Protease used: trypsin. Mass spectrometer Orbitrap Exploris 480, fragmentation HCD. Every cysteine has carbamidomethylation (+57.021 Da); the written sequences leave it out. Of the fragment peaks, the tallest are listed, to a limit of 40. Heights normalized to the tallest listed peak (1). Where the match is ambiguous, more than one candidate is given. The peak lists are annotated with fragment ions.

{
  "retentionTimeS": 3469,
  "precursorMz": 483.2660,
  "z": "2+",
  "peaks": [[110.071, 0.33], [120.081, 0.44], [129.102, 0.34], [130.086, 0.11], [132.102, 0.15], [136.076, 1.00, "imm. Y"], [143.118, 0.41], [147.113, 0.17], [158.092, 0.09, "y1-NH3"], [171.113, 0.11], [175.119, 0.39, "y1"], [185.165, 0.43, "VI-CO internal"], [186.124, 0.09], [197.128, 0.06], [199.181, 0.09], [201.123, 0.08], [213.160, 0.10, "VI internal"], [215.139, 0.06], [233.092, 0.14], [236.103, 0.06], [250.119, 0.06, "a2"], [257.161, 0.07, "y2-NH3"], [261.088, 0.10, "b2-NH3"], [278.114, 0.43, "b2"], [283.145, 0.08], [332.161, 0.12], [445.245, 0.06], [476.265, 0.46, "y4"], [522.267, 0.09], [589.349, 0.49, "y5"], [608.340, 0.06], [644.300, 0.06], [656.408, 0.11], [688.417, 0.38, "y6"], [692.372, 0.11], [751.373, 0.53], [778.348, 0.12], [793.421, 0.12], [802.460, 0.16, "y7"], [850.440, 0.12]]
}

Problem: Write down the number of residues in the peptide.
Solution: 8 residues in total.

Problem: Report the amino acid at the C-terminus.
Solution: R = arginine.

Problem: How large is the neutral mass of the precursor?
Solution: 964.517 Da, i.e. (m/z − 1.00728) × 2.

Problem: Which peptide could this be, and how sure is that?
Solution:
1. YNVIAMVR (99%)

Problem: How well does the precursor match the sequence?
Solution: Referenced to the computed m/z of 483.2655, the error is +1.1 ppm.

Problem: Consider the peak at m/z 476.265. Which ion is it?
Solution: m/z 476.265 is identified as y4, representing the last 4 residues (AMVR), charge 1+.

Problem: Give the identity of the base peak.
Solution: m/z 136.076: imm. Y, the immonium ion of tyrosine.

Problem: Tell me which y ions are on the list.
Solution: y1, y4, y5, y6 and y7.